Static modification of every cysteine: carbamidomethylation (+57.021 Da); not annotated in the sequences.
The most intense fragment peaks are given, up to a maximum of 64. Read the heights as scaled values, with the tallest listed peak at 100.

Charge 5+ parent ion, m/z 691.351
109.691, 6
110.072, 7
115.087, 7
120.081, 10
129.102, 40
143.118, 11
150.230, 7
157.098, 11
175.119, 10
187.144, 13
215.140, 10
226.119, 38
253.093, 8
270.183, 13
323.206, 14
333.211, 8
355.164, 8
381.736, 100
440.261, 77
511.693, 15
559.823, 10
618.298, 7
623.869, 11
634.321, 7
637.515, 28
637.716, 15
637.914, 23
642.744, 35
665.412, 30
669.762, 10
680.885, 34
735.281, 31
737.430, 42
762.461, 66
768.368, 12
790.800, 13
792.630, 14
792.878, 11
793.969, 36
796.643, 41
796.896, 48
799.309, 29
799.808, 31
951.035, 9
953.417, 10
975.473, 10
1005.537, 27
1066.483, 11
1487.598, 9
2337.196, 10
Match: VGIPQENADHDDFDANQLLNKINEPPKPAPR - fairly high, 90%
Mods: none | Elemental formula: C150H234N44O50 | Cleavages seen: 12 of 30 | Source protein: Disabled homolog 2 (DAB2, P98082) | Location: 690-720 | Organism: Homo sapiens | Neutral mass: 3451.719 Da
Marked peaks: 175.119 = y1; 440.261 = y4; 665.412 = y6; 333.211 = y6²⁺; 762.461 = y7; 381.736 = y7²⁺; 1005.537 = y9; 559.823 = y10²⁺; 623.869 = y11²⁺; 680.885 = y12²⁺; 737.430 = y13²⁺; 793.969 = y14²⁺; 637.515 = y28⁵⁺; 157.098 = b2; 270.183 = b3; 129.102 = a2; 226.119 = int(PQ); 253.093 = int(DH); 323.206 = int(PPK); 355.164 = int(PQE); 110.072 = immonium H; 120.081 = immonium F; 637.716 = y28⁵⁺ iso1; 637.914 = y28⁵⁺ iso2

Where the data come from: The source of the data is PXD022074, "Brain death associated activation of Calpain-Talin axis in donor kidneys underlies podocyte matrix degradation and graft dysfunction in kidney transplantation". The sample was obtained from Homo sapiens. The sample: run type: fraction series; material: kidney cortex biopsy, pooled; fraction: gel slice 10. Peptides were produced with trypsin as the protease. Run on Q Exactive HF.